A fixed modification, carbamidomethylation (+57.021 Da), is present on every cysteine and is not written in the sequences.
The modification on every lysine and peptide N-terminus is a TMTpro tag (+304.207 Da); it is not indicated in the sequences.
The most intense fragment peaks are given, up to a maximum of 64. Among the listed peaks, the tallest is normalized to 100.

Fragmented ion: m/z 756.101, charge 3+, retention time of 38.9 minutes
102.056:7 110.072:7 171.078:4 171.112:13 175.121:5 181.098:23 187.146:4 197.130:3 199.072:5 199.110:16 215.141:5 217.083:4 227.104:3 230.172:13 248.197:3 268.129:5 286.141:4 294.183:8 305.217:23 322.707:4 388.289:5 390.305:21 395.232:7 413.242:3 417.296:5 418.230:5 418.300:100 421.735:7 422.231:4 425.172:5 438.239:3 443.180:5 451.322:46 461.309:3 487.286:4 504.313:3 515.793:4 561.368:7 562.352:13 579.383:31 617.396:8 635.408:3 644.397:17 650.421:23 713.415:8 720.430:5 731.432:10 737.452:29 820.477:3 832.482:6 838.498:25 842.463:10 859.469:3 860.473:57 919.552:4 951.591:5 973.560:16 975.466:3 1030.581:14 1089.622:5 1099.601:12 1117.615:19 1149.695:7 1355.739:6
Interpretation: IPESELGSPTLTSAQK (prob. 99%)
Modifications: only the fixed ones | Calculated mass: 2265.2713 Da | Matched intensity: 83% | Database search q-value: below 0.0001 | From protein: Tetratricopeptide repeat, ankyrin repeat and coiled-coil containing 2 (Tanc2, A0A140LJD2) | Location: 98-113 | Taxon: Mus musculus | Order taken from the database: P2-E3, P9-T10
Peak annotations: 418.30 = b1, 860.47 = b5, 451.32 = y1, 579.38 = y2, 737.45 = y4, 838.50 = y5, 650.42 = y3, 181.10 = int PT-H2O, 305.22 = whole tag, 390.31 = a1, 1117.62 = b8, 644.40 = b3, 199.11 = int PT, 973.56 = b6, 1030.58 = b7, 562.35 = y2-NH3, 171.11 = int LG, 1099.60 = b8-H2O, 842.46 = b5-H2O, 731.43 = b4, 713.42 = b4-H2O, 102.06 = E immonium, 1149.70 = y8, 561.37 = y2-H2O, 832.48 = a5, 268.13 = int SPT-H2O, 1089.62 = a8, 199.07 = int ES-H2O, 720.43 = y4-NH3, 443.18 = int PESE, 215.14 = int TL, 951.59 = y6, 187.15 = int TL-CO, 286.14 = int SPT, 217.08 = int ES, 197.13 = int TL-H2O, 227.10 = int PE, 413.24 = int PTLT

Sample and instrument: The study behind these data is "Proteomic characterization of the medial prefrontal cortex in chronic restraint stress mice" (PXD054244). Organism: Mus musculus. Sample conditions: material: medial prefrontal cortex. enzyme=trypsin. MS instrument: Orbitrap Fusion Lumos.